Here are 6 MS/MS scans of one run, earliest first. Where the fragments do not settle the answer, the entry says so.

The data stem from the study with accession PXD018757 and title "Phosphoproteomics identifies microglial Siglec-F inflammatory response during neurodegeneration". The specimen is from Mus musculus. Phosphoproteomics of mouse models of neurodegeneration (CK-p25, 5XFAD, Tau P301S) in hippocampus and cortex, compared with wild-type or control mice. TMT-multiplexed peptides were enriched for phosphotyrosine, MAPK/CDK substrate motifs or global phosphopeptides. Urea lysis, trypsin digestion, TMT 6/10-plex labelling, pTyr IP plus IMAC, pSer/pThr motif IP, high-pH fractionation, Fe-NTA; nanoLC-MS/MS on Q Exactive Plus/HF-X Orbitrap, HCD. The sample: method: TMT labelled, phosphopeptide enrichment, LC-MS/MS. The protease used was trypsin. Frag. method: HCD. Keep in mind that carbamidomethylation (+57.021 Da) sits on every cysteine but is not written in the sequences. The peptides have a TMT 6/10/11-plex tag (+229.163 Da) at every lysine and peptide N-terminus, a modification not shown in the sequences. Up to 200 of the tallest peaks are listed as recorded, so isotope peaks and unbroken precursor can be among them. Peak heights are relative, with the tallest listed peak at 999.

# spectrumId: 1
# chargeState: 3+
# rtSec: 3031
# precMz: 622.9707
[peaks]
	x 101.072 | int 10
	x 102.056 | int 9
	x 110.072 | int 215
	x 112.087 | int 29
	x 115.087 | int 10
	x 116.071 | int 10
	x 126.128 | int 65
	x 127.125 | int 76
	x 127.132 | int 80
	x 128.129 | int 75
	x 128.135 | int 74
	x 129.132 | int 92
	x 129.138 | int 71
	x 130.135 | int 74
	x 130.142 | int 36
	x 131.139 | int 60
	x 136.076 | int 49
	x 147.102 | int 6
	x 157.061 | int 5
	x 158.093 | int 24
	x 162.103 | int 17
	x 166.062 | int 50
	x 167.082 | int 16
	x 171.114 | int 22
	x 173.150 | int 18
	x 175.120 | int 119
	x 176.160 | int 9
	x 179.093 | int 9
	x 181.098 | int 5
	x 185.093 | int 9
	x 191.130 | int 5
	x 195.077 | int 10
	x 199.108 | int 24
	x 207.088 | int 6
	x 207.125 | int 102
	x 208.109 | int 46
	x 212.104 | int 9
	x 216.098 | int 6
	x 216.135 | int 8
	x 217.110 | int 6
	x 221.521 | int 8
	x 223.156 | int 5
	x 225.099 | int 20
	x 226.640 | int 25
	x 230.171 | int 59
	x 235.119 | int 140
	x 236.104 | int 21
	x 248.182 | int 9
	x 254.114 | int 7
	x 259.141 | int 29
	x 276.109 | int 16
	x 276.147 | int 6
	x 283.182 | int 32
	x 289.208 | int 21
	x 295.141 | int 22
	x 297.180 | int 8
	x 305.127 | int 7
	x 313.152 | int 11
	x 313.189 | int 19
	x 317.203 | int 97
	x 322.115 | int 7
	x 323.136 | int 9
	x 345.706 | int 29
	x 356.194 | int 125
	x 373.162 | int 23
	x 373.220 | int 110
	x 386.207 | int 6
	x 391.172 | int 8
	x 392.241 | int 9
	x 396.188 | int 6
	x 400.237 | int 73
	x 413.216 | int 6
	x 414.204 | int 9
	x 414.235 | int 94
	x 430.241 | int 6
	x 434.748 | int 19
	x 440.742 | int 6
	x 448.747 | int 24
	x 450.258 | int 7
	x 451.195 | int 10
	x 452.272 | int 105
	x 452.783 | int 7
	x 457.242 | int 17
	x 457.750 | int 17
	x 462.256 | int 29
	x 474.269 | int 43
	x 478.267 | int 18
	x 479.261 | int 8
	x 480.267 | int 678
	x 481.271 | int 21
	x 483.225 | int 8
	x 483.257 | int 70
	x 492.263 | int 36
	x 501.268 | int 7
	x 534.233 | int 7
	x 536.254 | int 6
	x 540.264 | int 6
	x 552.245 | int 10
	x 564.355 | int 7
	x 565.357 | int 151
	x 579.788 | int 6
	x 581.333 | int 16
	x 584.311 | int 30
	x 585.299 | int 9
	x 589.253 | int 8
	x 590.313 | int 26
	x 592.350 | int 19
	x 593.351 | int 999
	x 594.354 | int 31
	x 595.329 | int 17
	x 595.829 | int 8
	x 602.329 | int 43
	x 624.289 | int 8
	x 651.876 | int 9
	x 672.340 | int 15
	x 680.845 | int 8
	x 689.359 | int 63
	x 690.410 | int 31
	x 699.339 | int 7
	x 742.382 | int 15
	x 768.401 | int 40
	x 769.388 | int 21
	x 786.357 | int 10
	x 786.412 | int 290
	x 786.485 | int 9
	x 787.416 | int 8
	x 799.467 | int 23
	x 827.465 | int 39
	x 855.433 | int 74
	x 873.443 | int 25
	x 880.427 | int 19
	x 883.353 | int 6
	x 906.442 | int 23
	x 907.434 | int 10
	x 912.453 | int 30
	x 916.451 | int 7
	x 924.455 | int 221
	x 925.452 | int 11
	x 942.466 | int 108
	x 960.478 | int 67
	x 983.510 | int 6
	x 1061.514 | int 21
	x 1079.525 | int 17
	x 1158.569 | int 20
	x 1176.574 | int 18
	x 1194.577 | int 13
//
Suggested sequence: SYIPHSS[+79.9663]PSQTPTR, 55%; SYIPHS[+79.9663]SPSQTPTR, 40%
Same sequence; the site is what is uncertain.
Peak labels under the best match: y1 = 175.120 | y3 = 373.220 | y4 = 474.269 | y5 = 602.329 | y6 = 689.359 | y7 = 786.412 | y10^2 = 589.253 | b1 = 317.203 | b2 = 480.267 | b3 = 593.351 | b4 = 690.410 | b5 = 827.465 | b5^2 = 414.235 | b6^2 = 457.750 | y1-NH3 = 158.093 | y2-NH3 = 259.141 | y3-NH3 = 356.194 | y4-NH3 = 457.242 | y5-H2O = 584.311 | y5-NH3 = 585.299 | y7-H2O = 768.401 | y7-NH3 = 769.388 | y8-H3PO4 = 855.433 | y9-H3PO4 = 942.466 | y10-H3PO4 = 1079.525 | y10-H3PO4^2 = 540.264 | y11-H3PO4 = 1176.574 | b2-H2O = 462.256 | b6-H2O^2 = 448.747 | b7-H3PO4 = 983.510 | b7-H3PO4^2 = 492.263 | a1 = 289.208 | a2 = 452.272 | a3 = 565.357 | a5 = 799.467 | parent-H3PO4^3 = 590.313 | internal PS-H2O = 167.082 | internal TP-CO = 171.114 | internal TP-H2O = 181.098 | internal PS = 185.093 | internal TP = 199.108 | internal HS-H2O = 207.088 | internal PH-CO = 207.125 | internal SQ = 216.098 | internal HS = 225.099 | internal PH = 235.119 | internal PSQ-H2O = 295.141 | internal PSQ = 313.152 | Imm-Q = 101.072 | Imm-H = 110.072 | Imm-R-NH3 = 112.087 | Imm-Y = 136.076 | tag ion = 230.171 | tag reporter = 126.128 | tag reporter = 127.125 | tag reporter = 127.132 | tag reporter = 128.129 | tag reporter = 128.135 | tag reporter = 129.132 | tag reporter = 129.138 | tag reporter = 130.135 | tag reporter = 130.142 | tag reporter = 131.139 | b2+i = 481.271 | b3+i = 594.354 | y7+i = 787.416

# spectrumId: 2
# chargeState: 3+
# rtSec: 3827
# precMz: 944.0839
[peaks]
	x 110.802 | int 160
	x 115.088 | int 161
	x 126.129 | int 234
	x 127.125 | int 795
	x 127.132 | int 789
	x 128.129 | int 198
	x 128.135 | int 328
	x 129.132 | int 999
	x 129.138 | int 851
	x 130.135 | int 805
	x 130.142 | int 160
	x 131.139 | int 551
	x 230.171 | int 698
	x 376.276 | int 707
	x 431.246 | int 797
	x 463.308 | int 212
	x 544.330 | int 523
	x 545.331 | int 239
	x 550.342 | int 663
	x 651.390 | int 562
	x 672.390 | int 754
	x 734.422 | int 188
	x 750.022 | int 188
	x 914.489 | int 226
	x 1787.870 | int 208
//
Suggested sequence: NSIQNQES[+79.9663]YEDGPCTM[+15.9949]TSSK, 65%; NSIQNQESYEDGPCT[+79.9663]M[+15.9949]TSSK, 15%; NSIQNQESY[+79.9663]EDGPCTM[+15.9949]TSSK, 10%
Same sequence; the site is what is uncertain.
Peak labels under the best match: y1 = 376.276 | y2 = 463.308 | y3 = 550.342 | y4 = 651.390 | b2 = 431.246 | b3 = 544.330 | b4 = 672.390 | b6 = 914.489 | y5-CH4SO = 734.422 | tag ion = 230.171 | tag reporter = 126.129 | tag reporter = 127.125 | tag reporter = 127.132 | tag reporter = 128.129 | tag reporter = 128.135 | tag reporter = 129.132 | tag reporter = 129.138 | tag reporter = 130.135 | tag reporter = 130.142 | tag reporter = 131.139 | b3+i = 545.331

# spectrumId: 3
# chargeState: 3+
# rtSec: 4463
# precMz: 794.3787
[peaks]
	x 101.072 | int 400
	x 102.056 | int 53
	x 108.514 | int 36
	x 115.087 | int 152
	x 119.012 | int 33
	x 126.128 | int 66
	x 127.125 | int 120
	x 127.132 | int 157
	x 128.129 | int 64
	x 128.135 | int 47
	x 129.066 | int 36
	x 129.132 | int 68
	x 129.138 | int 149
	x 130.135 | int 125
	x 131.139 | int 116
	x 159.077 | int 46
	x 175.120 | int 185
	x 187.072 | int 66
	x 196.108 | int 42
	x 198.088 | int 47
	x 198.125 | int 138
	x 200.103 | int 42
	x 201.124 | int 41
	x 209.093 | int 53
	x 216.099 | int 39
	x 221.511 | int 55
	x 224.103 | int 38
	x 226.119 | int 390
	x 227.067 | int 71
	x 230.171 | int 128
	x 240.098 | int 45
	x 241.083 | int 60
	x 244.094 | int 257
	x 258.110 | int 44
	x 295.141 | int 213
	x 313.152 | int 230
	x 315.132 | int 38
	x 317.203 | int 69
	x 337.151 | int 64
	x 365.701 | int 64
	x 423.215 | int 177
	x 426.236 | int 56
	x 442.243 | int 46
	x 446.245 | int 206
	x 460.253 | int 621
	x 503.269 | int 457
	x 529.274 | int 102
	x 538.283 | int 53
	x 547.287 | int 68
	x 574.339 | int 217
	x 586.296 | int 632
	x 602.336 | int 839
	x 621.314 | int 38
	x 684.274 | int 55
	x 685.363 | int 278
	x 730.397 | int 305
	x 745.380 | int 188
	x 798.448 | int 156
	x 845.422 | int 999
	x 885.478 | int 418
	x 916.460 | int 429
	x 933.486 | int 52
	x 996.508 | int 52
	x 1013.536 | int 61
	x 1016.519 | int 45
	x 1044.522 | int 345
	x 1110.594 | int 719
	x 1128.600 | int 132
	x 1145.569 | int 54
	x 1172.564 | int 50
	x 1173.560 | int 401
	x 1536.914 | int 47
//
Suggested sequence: SEGVQDAQEPQSLVGS[+79.9663]PSTR, 98%
Peak labels: y1 = 175.120 | y4 = 460.253 | y6 = 684.274 | b1 = 317.203 | b2 = 446.245 | b3 = 503.269 | b4 = 602.336 | b5 = 730.397 | b6 = 845.422 | b7 = 916.460 | b8 = 1044.522 | b9 = 1173.560 | y4-H2O = 442.243 | y5-H3PO4 = 529.274 | y6-H3PO4 = 586.296 | y7-H3PO4 = 685.363 | y8-H3PO4 = 798.448 | y9-H3PO4 = 885.478 | y10-H3PO4 = 1013.536 | y11-H3PO4 = 1110.594 | a4 = 574.339 | a8 = 1016.519 | a9 = 1145.569 | internal EG-CO = 159.077 | internal EG = 187.072 | internal QS-H2O = 198.088 | internal PQ-CO = 198.125 | internal AQ = 200.103 | internal SL = 201.124 | internal QS = 216.099 | internal PQ = 226.119 | internal QE-H2O = 240.098 | internal QD = 244.094 | internal QE = 258.110 | internal PQS-H2O = 295.141 | internal PQS = 313.152 | internal QDA = 315.132 | internal PQSL = 426.236 | Imm-Q = 101.072 | Imm-E = 102.056 | tag ion = 230.171 | tag reporter = 126.128 | tag reporter = 127.125 | tag reporter = 127.132 | tag reporter = 128.129 | tag reporter = 128.135 | tag reporter = 129.132 | tag reporter = 129.138 | tag reporter = 130.135 | tag reporter = 131.139

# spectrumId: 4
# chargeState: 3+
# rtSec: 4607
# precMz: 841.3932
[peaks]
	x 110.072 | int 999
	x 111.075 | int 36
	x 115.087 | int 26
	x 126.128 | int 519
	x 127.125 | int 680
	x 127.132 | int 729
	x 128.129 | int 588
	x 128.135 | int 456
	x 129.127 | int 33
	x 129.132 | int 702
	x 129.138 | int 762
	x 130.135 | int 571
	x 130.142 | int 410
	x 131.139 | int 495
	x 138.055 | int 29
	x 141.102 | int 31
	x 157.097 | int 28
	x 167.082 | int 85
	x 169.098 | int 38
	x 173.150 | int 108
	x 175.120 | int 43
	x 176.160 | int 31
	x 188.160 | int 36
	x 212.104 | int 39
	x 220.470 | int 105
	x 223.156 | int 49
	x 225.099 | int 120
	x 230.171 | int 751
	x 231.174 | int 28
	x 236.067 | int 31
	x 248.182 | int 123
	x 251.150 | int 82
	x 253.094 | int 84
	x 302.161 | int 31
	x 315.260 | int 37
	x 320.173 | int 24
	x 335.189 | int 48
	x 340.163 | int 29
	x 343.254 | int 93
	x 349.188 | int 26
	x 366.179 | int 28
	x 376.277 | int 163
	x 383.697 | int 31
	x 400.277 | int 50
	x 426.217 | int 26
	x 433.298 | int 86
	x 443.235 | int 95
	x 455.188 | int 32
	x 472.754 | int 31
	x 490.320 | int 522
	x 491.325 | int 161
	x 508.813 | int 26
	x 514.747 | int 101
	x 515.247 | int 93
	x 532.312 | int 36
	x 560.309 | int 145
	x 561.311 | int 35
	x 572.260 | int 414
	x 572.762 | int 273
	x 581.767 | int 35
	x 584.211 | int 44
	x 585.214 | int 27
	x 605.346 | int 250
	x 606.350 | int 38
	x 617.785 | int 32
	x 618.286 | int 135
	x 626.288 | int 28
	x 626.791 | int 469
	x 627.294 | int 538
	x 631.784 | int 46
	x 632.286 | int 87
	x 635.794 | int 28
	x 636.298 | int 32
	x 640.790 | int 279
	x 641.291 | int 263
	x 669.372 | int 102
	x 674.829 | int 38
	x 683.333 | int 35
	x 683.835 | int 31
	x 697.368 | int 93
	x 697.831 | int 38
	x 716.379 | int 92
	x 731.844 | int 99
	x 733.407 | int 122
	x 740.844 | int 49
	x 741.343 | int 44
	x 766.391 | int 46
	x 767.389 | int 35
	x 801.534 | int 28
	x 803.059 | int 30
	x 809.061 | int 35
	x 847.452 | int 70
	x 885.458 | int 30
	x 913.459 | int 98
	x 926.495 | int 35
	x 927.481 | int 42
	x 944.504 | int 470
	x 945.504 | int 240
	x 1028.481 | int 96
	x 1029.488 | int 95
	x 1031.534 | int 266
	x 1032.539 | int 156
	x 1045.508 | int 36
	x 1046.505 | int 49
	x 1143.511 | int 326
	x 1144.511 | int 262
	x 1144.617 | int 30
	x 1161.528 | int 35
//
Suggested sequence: LGCHS[+79.9663]FDDHLSPNQDGGK, 99%
Peak labels: y1 = 376.277 | y2 = 433.298 | y3 = 490.320 | y4 = 605.346 | y5 = 733.407 | y6 = 847.452 | y7 = 944.504 | y7^2 = 472.754 | y8 = 1031.534 | y9 = 1144.617 | b1 = 343.254 | b2 = 400.277 | b3 = 560.309 | b4 = 697.368 | b4^2 = 349.188 | y5-NH3 = 716.379 | y7-H2O = 926.495 | y7-NH3 = 927.481 | b5-H3PO4 = 766.391 | b5-H3PO4^2 = 383.697 | b6-H3PO4 = 913.459 | b7-H3PO4 = 1028.481 | b7-H3PO4^2 = 514.747 | b8-H3PO4 = 1143.511 | b8-H3PO4^2 = 572.260 | b9-H3PO4^2 = 640.790 | b11-H3PO4^2 = 740.844 | a1 = 315.260 | a3 = 532.312 | a4 = 669.372 | internal PN = 212.104 | internal HL-CO = 223.156 | internal DH-CO = 225.099 | internal HL = 251.150 | internal DH = 253.094 | internal PNQ = 340.163 | internal DHL = 366.179 | internal PNQD = 455.188 | Imm-H = 110.072 | tag ion = 230.171 | tag reporter = 126.128 | tag reporter = 127.125 | tag reporter = 127.132 | tag reporter = 128.129 | tag reporter = 128.135 | tag reporter = 129.127 | tag reporter = 129.132 | tag reporter = 129.138 | tag reporter = 130.135 | tag reporter = 130.142 | tag reporter = 131.139 | Imm-H+i = 111.075 | tag ion+i = 231.174 | y3+i = 491.325 | b7-H3PO4^2+i = 515.247 | b3+i = 561.311 | b8-H3PO4^2+i = 572.762 | y4+i = 606.350 | b9-H3PO4^2+i = 641.291 | b11-H3PO4^2+i = 741.343 | b5-H3PO4+i = 767.389 | y7+i = 945.504 | b7-H3PO4+i = 1029.488 | y8+i = 1032.539 | b8-H3PO4+i = 1144.511

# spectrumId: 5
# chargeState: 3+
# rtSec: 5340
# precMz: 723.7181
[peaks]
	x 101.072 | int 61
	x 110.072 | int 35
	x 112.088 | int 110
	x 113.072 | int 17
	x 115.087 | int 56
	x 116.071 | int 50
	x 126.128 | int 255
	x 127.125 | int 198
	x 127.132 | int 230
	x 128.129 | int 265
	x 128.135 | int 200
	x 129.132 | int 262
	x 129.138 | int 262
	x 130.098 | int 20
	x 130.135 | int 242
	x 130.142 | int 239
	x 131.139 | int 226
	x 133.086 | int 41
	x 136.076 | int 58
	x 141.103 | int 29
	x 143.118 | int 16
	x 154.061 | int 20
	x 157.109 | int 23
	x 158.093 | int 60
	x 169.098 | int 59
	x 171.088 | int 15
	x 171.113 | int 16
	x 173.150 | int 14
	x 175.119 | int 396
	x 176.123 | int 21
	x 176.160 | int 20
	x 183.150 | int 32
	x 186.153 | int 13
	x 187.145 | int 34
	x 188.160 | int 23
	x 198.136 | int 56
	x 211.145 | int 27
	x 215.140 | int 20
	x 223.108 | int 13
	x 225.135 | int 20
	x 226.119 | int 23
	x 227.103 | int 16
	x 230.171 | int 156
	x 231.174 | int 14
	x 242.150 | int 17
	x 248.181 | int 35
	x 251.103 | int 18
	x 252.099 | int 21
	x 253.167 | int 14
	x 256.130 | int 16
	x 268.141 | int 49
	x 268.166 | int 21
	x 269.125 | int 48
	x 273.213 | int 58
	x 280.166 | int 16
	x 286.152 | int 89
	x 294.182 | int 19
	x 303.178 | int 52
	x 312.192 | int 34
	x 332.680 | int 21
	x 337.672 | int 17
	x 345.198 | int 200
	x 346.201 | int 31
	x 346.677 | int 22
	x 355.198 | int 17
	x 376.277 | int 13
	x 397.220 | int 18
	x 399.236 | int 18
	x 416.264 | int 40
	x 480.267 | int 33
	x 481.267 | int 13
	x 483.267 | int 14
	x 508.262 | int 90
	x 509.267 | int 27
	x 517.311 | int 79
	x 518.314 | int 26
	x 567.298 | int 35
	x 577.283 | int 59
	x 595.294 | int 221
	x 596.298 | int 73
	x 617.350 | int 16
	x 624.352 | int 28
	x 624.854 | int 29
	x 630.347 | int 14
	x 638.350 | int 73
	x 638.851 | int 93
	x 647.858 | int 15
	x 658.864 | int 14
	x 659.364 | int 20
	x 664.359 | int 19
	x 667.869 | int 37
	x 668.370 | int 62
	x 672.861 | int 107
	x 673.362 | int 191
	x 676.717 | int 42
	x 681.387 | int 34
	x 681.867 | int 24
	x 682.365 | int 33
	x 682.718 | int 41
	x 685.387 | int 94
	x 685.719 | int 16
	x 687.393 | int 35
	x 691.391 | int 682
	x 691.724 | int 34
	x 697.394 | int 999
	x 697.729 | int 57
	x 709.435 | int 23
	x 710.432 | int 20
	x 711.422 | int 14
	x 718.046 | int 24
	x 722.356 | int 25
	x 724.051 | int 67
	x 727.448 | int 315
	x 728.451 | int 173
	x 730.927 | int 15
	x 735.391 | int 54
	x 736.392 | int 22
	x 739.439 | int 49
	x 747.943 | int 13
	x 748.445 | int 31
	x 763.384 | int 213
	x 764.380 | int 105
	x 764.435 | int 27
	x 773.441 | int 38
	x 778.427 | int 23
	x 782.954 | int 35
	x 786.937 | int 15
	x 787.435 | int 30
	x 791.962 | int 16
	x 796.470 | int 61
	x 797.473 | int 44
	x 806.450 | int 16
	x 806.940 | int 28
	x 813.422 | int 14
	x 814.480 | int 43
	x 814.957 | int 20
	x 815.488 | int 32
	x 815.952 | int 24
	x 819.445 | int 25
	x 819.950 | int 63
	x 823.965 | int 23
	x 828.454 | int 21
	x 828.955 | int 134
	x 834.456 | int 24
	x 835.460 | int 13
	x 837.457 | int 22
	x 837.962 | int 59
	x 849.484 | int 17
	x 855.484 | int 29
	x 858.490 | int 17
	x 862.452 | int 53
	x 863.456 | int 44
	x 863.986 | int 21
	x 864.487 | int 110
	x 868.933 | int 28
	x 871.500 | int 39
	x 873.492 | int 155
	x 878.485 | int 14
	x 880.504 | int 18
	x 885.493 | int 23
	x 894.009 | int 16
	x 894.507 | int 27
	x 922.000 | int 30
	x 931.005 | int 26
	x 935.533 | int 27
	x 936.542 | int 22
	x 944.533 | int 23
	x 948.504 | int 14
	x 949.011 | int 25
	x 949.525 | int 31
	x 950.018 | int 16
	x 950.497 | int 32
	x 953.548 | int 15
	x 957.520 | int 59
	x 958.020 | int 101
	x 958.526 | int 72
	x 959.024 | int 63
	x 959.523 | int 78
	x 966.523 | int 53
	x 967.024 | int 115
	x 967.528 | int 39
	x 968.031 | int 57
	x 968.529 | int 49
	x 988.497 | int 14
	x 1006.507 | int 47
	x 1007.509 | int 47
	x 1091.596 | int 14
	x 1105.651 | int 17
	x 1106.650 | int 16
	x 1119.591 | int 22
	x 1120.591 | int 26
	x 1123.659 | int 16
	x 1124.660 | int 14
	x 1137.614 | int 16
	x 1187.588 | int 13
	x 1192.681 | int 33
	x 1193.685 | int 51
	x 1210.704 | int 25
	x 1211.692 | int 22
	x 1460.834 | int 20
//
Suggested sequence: DYSPAVSGLRS[+79.9663]PITIQR, 99%
Peak labels: y1 = 175.119 | y2 = 303.178 | y3 = 416.264 | y4 = 517.311 | y6 = 727.448 | b1 = 345.198 | b2 = 508.262 | b3 = 595.294 | b5 = 763.384 | b6 = 862.452 | b8 = 1006.507 | b9 = 1119.591 | b10^2 = 638.350 | y1-H2O = 157.109 | y1-NH3 = 158.093 | y2-NH3 = 286.152 | y3-NH3 = 399.236 | y6-H2O = 709.435 | y7-H3PO4 = 796.470 | y16-H3PO4^2 = 863.986 | b3-H2O = 577.283 | b8-H2O = 988.497 | b11-H3PO4^2 = 672.861 | b14-H3PO4^2 = 828.454 | b14-NH3^2 = 868.933 | a2 = 480.267 | a3 = 567.298 | a5 = 735.391 | a6 = 834.456 | a9 = 1091.596 | parent-NH3^3 = 718.046 | internal SPA = 256.130 | internal PAV = 268.166 | internal PIT-H2O = 294.182 | internal PIT = 312.192 | internal SPAV = 355.198 | Imm-Q = 101.072 | Imm-R-NH3 = 112.088 | Imm-Y = 136.076 | tag ion = 230.171 | tag reporter = 126.128 | tag reporter = 127.125 | tag reporter = 127.132 | tag reporter = 128.129 | tag reporter = 128.135 | tag reporter = 129.132 | tag reporter = 129.138 | tag reporter = 130.135 | tag reporter = 130.142 | tag reporter = 131.139 | y1+i = 176.123 | tag ion+i = 231.174 | b1+i = 346.201 | a2+i = 481.267 | b2+i = 509.267 | y4+i = 518.314 | b3+i = 596.298 | b10^2+i = 638.851 | y6+i = 728.451 | a5+i = 736.392 | y7-H3PO4+i = 797.473 | a6+i = 835.460 | b6+i = 863.456 | b8+i = 1007.509 | b9+i = 1120.591

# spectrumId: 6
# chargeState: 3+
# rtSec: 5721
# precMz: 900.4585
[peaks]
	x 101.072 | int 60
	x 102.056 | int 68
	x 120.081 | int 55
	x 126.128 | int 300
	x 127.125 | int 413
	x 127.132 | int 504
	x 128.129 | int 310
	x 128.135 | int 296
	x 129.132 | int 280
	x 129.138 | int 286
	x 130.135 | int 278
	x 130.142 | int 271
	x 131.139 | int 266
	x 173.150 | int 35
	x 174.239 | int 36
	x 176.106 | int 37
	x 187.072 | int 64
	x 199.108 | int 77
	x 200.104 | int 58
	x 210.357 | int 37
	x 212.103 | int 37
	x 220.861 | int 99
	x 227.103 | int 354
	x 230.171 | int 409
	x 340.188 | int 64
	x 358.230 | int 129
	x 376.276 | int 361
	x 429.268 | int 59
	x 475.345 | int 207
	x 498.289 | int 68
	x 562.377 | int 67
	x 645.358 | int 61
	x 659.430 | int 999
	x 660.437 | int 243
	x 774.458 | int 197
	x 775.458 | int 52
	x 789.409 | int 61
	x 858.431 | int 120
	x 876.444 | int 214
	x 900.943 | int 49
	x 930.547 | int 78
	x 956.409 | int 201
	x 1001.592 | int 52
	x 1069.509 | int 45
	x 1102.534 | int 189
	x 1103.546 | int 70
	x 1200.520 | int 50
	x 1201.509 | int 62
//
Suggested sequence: QAS[+79.9663]FSGSPEIAQGEAGVDPSVK, 80%; QASFS[+79.9663]GSPEIAQGEAGVDPSVK, 15%
Same sequence; the site is what is uncertain.
Peak labels under the best match: y1 = 376.276 | y2 = 475.345 | y3 = 562.377 | y4 = 659.430 | y5 = 774.458 | y7 = 930.547 | y8 = 1001.592 | b1 = 358.230 | b2 = 429.268 | b9 = 1200.520 | b3-H3PO4 = 498.289 | b4-H3PO4 = 645.358 | b6-H3PO4 = 789.409 | b7-H3PO4 = 876.444 | b7-H2O = 956.409 | b9-H3PO4 = 1102.534 | internal GE = 187.072 | internal PE-CO = 199.108 | internal AQ = 200.104 | internal PE = 227.103 | internal PEI = 340.188 | Imm-Q = 101.072 | Imm-E = 102.056 | Imm-F = 120.081 | tag ion = 230.171 | tag reporter = 126.128 | tag reporter = 127.125 | tag reporter = 127.132 | tag reporter = 128.129 | tag reporter = 128.135 | tag reporter = 129.132 | tag reporter = 129.138 | tag reporter = 130.135 | tag reporter = 130.142 | tag reporter = 131.139 | y4+i = 660.437 | y5+i = 775.458 | b9-H3PO4+i = 1103.546